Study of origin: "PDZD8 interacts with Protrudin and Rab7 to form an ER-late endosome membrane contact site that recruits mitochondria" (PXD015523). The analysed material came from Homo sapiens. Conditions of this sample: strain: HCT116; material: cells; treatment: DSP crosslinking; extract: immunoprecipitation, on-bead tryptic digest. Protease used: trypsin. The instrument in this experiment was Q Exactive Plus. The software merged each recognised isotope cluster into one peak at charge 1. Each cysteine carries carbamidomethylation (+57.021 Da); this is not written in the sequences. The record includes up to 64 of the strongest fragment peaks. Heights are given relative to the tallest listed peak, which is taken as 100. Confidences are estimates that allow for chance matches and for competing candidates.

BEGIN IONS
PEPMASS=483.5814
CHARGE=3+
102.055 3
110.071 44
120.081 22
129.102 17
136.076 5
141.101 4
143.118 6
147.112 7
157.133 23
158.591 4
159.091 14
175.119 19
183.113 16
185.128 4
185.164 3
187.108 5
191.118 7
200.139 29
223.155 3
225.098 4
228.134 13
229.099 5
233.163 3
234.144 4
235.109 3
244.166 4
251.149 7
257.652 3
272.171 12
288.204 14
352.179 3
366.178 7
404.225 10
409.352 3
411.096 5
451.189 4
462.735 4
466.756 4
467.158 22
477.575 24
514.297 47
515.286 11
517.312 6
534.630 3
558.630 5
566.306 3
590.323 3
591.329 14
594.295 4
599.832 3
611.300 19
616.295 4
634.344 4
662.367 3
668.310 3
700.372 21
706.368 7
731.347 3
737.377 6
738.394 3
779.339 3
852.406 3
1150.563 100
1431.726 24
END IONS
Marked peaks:
175.119 → y1
288.204 → y2
514.297 → y4
257.652 → y4++
700.372 → y5
462.735 → y7++
1150.563 → y9
611.300 → y10++
228.134 → b2
731.347 → b7-H2O
366.178 → b7-H2O++
200.139 → a2
477.575 → precursor-H2O+++
225.098 → internal SH
451.189 → internal PESH
102.055 → imm(E)
110.071 → imm(H)
159.091 → imm(W)
Proposed peptide: QVAPESHWPELR (prob. 99%)
Explained intensity: 53%; Bond coverage: 7 of 11; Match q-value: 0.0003; Organism: Homo sapiens; Neutral mass: 1447.722 Da